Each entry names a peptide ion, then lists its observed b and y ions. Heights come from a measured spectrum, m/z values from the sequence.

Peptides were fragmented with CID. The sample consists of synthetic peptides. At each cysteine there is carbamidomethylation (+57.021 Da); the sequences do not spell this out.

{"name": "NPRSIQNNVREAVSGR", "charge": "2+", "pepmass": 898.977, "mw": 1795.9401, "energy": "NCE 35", "mass_to_charge": [489.278, 618.321, 715.379, 783.411, 793.430, 810.422, 811.922, 841.956, 873.490, 1179.634], "I": [10, 5, 15, 5, 25, 10, 100, 10, 10, 15], "label": ["y(5)", "y(6)", "y(13)^2", "b(14)^2", "y(14)^2", "b(7)", "b(15)^2", "y(15)^2", "y(8)", "b(10)"]}

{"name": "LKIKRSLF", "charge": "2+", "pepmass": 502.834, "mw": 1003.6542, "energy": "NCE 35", "mass_to_charge": [166.086, 242.186, 279.170, 320.237, 355.270, 363.753, 382.245, 420.295, 446.292, 483.365, 522.303, 639.466, 650.398, 726.498, 763.482, 839.583, 891.577], "I": [3, 23, 1, 1, 16, 5, 9, 62, 43, 3, 13, 4, 38, 3, 100, 3, 1], "label": ["y(1)", "b(2)", "y(2)", "b(5)^2", "b(3)", "b(6)^2", "y(6)^2", "b(7)^2", "y(7)^2", "b(4)", "y(4)", "b(5)", "y(5)", "b(6)", "y(6)", "b(7)", "y(7)"]}

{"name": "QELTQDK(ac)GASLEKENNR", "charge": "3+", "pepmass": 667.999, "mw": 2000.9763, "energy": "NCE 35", "mass_to_charge": [258.108, 330.675, 371.193, 395.196, 403.205, 451.738, 472.240, 495.254, 530.773, 532.247, 559.283, 644.336, 660.342, 701.850, 715.326, 735.875, 765.879, 789.385, 800.397, 816.403, 872.945, 885.431, 902.469, 937.466, 989.501, 1013.490, 1117.560], "I": [4, 6, 4, 3, 8, 5, 3, 18, 7, 14, 49, 68, 8, 58, 4, 2, 74, 9, 1, 100, 82, 1, 4, 4, 4, 1, 1], "label": ["b(2)", "y(5)^2", "b(3)", "y(6)^2", "y(3)", "y(7)^2", "b(4)", "y(8)^2", "y(9)^2", "y(4)", "y(10)^2", "y(11)^2", "y(5)", "y(12)^2", "b(6)", "b(13)^2", "y(13)^2", "y(6)", "b(14)^2", "y(14)^2", "y(15)^2", "b(7)", "y(7)", "y(16)^2", "y(8)", "b(9)", "y(10)"]}

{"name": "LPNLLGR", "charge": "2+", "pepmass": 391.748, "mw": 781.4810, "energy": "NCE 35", "mass_to_charge": [211.144, 232.140, 286.679, 325.187, 335.206, 345.224, 438.271, 458.309, 551.355, 572.352, 669.404], "I": [5, 6, 2, 4, 100, 13, 4, 7, 2, 24, 11], "label": ["b(2)", "y(2)", "y(5)^2", "b(3)", "y(6)^2", "y(3)", "b(4)", "y(4)", "b(5)", "y(5)", "y(6)"]}

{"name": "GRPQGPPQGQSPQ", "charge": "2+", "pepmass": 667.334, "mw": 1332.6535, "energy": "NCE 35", "mass_to_charge": [214.130, 244.129, 331.161, 438.228, 439.241, 459.220, 496.263, 516.241, 545.773, 593.315, 594.299, 638.823, 644.300, 690.368, 741.353, 818.427, 838.405, 875.448, 895.427, 1003.507, 1023.485, 1090.539, 1120.538, 1187.592], "I": [8, 55, 45, 2, 16, 3, 22, 8, 17, 18, 30, 6, 13, 4, 4, 23, 26, 9, 17, 53, 2, 100, 51, 9], "label": ["b(2)", "y(2)", "y(3)", "b(9)^2", "b(4)", "y(4)", "b(5)", "y(5)", "b(11)^2", "b(6)", "b(12)^2", "y(12)^2", "y(6)", "b(7)", "y(7)", "b(8)", "y(8)", "b(9)", "y(9)", "b(10)", "y(10)", "b(11)", "y(11)", "b(12)"]}

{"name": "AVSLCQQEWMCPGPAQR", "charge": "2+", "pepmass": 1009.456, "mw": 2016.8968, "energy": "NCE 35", "mass_to_charge": [303.178, 471.267, 528.289, 625.342, 659.318, 785.372, 787.377, 824.345, 880.887, 916.419, 924.403, 973.937, 1102.499, 1231.535, 1233.539, 1359.593, 1393.570, 1487.652, 1490.623, 1547.644, 1647.682, 1715.734, 1843.792], "I": [1, 6, 4, 100, 2, 74, 8, 6, 9, 34, 14, 2, 32, 11, 27, 8, 35, 4, 1, 5, 2, 2, 2], "label": ["y(2)", "y(4)", "y(5)", "y(6)", "b(6)", "y(7)", "b(7)", "y(13)^2", "y(14)^2", "b(8)", "y(15)^2", "y(16)^2", "b(9)", "y(10)", "b(10)", "y(11)", "b(11)", "y(12)", "b(12)", "b(13)", "y(13)", "b(15)", "b(16)"]}

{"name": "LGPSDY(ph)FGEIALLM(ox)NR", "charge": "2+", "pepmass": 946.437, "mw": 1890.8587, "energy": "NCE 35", "mass_to_charge": [289.162, 355.198, 436.197, 470.225, 488.268, 516.779, 549.281, 590.313, 662.365, 711.828, 713.254, 733.403, 769.341, 812.857, 846.487, 860.323, 861.384, 889.895, 917.344, 975.529, 1032.551, 1046.387, 1159.471, 1179.619, 1230.508, 1343.592, 1422.649, 1456.676, 1537.676, 1603.711, 1624.708, 1717.754], "I": [1, 2, 12, 5, 4, 2, 21, 2, 27, 4, 8, 56, 7, 11, 100, 27, 84, 10, 45, 12, 37, 13, 26, 19, 14, 20, 15, 10, 4, 3, 1, 4], "label": ["y(2)", "b(4)", "y(3)", "b(5)", "y(8)^2", "y(9)^2", "y(4)", "y(10)^2", "y(5)", "y(11)^2", "b(6)", "y(6)", "y(12)^2", "y(13)^2", "y(7)", "b(7)", "y(14)^2", "y(15)^2", "b(8)", "y(8)", "y(9)", "b(9)", "b(10)", "y(10)", "b(11)", "b(12)", "y(11)", "b(13)", "y(12)", "b(14)", "y(13)", "b(15)"]}

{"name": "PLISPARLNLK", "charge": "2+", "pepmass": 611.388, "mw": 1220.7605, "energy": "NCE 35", "mass_to_charge": [211.144, 260.197, 324.228, 374.240, 406.261, 411.260, 449.777, 481.793, 487.324, 506.319, 538.335, 562.861, 579.350, 643.425, 714.462, 735.451, 811.515, 848.535, 898.547, 962.578, 1011.631, 1075.662, 1124.715], "I": [43, 2, 20, 7, 9, 18, 16, 14, 16, 66, 11, 20, 11, 5, 7, 9, 82, 9, 100, 20, 57, 20, 7], "label": ["b(2)", "y(2)", "b(3)", "y(3)", "y(7)^2", "b(4)", "y(8)^2", "b(9)^2", "y(4)", "y(9)^2", "b(10)^2", "y(10)^2", "b(6)", "y(5)", "y(6)", "b(7)", "y(7)", "b(8)", "y(8)", "b(9)", "y(9)", "b(10)", "y(10)"]}

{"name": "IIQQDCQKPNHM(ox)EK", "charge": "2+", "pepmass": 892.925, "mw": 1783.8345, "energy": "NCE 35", "mass_to_charge": [355.234, 423.191, 483.293, 514.253, 560.250, 594.268, 598.320, 651.782, 674.293, 715.811, 755.350, 758.350, 771.345, 779.840, 819.872, 836.383, 899.440, 1014.504, 1111.556, 1187.530, 1225.599, 1302.557, 1362.658, 1430.615], "I": [9, 4, 3, 1, 13, 2, 16, 2, 2, 5, 13, 4, 100, 12, 17, 8, 1, 18, 3, 27, 4, 6, 10, 2], "label": ["b(3)", "y(3)", "b(4)", "y(8)^2", "y(4)", "y(9)^2", "b(5)", "y(10)^2", "y(5)", "y(11)^2", "b(12)^2", "b(6)", "y(6)", "y(12)^2", "b(13)^2", "y(13)^2", "y(7)", "b(8)", "b(9)", "y(9)", "b(10)", "y(10)", "b(11)", "y(11)"]}

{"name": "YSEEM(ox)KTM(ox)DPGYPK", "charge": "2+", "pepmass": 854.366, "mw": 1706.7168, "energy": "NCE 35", "mass_to_charge": [244.166, 407.229, 464.250, 509.188, 561.303, 600.275, 656.223, 664.797, 676.330, 729.318, 732.786, 772.834, 781.313, 784.318, 823.365, 885.366, 924.413, 1032.401, 1052.508, 1147.428, 1199.543, 1464.566], "I": [4, 2, 1, 2, 100, 2, 4, 2, 2, 3, 2, 2, 2, 4, 52, 1, 6, 1, 2, 84, 2, 15], "label": ["y(2)", "y(3)", "y(4)", "b(4)", "y(5)", "y(10)^2", "b(5)", "y(11)^2", "y(6)", "y(12)^2", "b(12)^2", "y(13)^2", "b(13)^2", "b(6)", "y(7)", "b(7)", "y(8)", "b(8)", "y(9)", "b(9)", "y(10)", "b(12)"]}